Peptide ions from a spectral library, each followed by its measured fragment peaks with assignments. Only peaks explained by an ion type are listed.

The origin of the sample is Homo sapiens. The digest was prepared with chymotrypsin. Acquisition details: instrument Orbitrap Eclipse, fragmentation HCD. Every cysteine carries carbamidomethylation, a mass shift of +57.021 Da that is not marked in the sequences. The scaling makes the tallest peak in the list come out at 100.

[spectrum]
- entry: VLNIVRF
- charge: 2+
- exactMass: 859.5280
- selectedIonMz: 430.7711
Ion m/z    I(rel)     annotation
================================
648.383    100.00     y(5)
185.165    47.95      a(2)
761.466    30.30      y(6)
534.340    16.85      y(4)
421.256    16.16      y(3)
228.134    12.65      int(LN)
213.160    12.49      b(2)
631.357    10.38      y(5)-NH3
200.139    7.93       int(LN-CO)
327.203    7.13       b(3)
322.188    5.18       y(2)
120.081    4.88       immonium F
305.161    4.60       y(2)-NH3
483.304    4.09       int(NIVR)
744.440    3.59       y(6)-NH3
404.230    3.57       y(3)-NH3
166.086    3.57       y(1)
Estimated probability: 0.95

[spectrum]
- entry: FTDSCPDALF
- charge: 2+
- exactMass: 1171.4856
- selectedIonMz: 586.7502
Ion m/z    I(rel)     annotation
================================
166.086    100.00     y(1)
120.081    82.57      immonium F
284.124    39.82      int(PDA)
213.087    25.32      int(PD)
611.213    25.10      b(5)
894.326    20.25      b(8)
279.171    20.08      y(2)
876.316    18.69      b(8)-H2O
823.289    17.24      b(7)
593.202    15.93      b(5)-H2O
397.208    13.06      int(PDAL)
249.123    9.25       b(2)
444.155    8.20       int(CPDA)
451.183    8.03       b(4)
373.118    7.56       int(CPD)
364.151    7.55       b(3)
221.128    7.32       a(2)
248.070    7.14       int(SC)
562.288    7.01       y(5)
866.331    6.97       a(8)
433.172    6.08       b(4)-H2O
Estimated probability: 0.99

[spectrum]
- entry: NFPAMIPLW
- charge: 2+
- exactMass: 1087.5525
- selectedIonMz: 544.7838
Ion m/z    I(rel)     annotation
================================
300.138    100.00     int(PAM)
205.097    97.53      y(1)
234.124    96.71      a(2)
211.144    84.56      int(IP)
415.234    79.43      y(3)
183.149    73.38      int(IP-CO)
413.222    42.18      int(PAMI)
318.181    37.61      y(2)
169.097    35.96      int(PA)
674.332    35.58      b(6)
561.248    35.45      b(5)
120.081    32.55      immonium F
159.092    31.27      immonium W
262.119    24.90      b(2)
510.272    24.14      int(PAMIP)
430.209    18.04      b(4)
359.172    15.04      b(3)
646.338    12.78      a(6)
623.356    10.58      int(PAMIPL)
657.307    9.76       b(6)-NH3
533.255    9.56       a(5)
771.388    7.91       b(7)
528.318    7.47       y(4)
Estimated probability: 0.99